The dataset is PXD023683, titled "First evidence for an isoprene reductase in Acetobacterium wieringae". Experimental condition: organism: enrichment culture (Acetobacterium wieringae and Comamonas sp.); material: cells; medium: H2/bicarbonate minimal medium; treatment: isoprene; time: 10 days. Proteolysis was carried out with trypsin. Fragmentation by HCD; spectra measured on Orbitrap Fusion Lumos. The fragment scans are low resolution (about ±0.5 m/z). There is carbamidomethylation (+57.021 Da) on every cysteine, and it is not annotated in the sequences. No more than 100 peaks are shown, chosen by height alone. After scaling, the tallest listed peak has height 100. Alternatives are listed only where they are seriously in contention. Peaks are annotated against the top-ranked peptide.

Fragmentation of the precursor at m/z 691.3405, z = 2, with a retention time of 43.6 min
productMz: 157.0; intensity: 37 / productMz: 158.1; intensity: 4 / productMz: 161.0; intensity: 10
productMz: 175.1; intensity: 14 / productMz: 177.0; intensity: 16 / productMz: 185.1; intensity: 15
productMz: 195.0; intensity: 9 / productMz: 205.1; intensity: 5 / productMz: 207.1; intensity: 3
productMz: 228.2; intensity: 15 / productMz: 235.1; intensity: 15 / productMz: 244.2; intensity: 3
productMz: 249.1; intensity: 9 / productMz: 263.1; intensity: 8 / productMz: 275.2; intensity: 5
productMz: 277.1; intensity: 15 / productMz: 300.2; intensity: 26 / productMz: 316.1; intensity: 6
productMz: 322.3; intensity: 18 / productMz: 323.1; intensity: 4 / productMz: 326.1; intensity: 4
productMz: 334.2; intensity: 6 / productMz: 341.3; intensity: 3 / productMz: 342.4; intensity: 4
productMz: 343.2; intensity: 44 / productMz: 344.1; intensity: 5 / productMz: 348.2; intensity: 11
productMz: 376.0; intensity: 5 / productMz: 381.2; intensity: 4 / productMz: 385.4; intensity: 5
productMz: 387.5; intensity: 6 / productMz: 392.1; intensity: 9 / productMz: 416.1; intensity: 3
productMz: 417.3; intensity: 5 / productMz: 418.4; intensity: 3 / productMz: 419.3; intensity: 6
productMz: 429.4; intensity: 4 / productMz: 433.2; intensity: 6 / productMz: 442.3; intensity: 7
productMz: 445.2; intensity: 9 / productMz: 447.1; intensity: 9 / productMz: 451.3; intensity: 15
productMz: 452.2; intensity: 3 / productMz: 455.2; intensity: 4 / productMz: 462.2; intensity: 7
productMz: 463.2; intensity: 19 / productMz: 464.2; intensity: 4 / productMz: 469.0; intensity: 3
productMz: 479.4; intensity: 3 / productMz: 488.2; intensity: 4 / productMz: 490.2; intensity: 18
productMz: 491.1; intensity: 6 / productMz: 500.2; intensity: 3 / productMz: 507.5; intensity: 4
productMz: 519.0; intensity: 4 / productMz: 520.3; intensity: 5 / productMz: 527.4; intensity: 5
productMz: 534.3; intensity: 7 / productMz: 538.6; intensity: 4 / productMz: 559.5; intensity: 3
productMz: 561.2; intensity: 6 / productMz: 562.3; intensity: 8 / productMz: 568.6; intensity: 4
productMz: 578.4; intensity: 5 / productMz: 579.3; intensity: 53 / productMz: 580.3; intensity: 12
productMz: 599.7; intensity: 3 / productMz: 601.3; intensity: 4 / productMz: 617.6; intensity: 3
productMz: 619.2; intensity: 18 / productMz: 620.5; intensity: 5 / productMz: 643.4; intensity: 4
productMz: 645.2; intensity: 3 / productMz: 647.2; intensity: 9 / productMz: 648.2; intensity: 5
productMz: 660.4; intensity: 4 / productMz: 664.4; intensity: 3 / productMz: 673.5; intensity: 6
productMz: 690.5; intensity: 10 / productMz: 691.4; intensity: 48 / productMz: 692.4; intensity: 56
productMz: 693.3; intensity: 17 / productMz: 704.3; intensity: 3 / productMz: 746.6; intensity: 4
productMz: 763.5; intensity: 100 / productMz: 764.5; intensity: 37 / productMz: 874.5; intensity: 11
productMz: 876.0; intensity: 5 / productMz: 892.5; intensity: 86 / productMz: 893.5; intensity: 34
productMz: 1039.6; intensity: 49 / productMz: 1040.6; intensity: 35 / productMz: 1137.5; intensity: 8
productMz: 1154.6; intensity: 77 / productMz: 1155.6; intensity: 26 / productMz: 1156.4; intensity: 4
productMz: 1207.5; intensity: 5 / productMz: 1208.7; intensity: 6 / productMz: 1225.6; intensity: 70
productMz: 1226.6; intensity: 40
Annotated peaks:
m/z 175.1: y_1 +R
m/z 322.3: y_2 +F
m/z 451.3: y_3 +E
m/z 579.3: y_4 +Q
m/z 763.5: y_6 +AI
m/z 892.5: y_7 +E
m/z 447.1: y_7^2+
m/z 1039.6: y_8 +F
m/z 1154.6: y_9 +D
m/z 1225.6: y_10 +A
m/z 157.0: b_1 +[+43.0058]-L
m/z 228.2: b_2 +A
m/z 343.2: b_3 +D
m/z 490.2: b_4 +F
m/z 619.2: b_5 +E
m/z 433.2: y_3-H2O
m/z 561.2: y_4-H2O
m/z 562.3: y_4-NH3
m/z 874.5: y_7-H2O
m/z 1137.5: y_9-NH3
m/z 1208.7: y_10-NH3
m/z 601.3: b_5-H2O
m/z 462.2: a_4
m/z 452.2: y_3 iso1
m/z 491.1: b_4 iso1
m/z 580.3: y_4 iso1
m/z 764.5: y_6 iso1
m/z 893.5: y_7 iso1
m/z 1040.6: y_8 iso1
m/z 1155.6: y_9 iso1
m/z 1226.6: y_10 iso1
Putative IDs:
1. [+43.0058]-LADFEAIQEFR (prob. 90%)
Modified residues: carbamylation on the N-terminus; Theoretical neutral mass: 1380.6674 Da; Intensity explained: 62%; Bond coverage: 9 of 10; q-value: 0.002; Precursor neutral mass: 1380.666 Da; Order taken from the database: A6-I7